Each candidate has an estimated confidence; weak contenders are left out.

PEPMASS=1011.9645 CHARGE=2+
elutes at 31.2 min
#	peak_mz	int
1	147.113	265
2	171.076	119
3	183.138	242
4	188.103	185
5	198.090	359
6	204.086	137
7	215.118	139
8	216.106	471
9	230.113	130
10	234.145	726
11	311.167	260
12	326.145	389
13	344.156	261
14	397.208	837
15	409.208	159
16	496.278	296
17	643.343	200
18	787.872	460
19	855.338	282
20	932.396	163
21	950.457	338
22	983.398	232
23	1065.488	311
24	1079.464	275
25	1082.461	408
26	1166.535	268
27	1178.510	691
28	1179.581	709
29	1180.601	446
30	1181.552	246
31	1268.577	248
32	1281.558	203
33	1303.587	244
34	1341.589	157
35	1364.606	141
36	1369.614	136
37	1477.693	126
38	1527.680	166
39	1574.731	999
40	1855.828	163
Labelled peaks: none
Proposed sequence: none found
Precursor neutral mass: 2021.914 Da

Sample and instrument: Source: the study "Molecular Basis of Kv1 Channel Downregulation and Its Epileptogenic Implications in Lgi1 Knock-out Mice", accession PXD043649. The analysed material came from Mus musculus. Recorded for this sample: extract: anti-Kv1.2 immunoprecipitate (CHAPS-solubilised). The proteins were cleaved with trypsin. These spectra were measured on Q Exactive.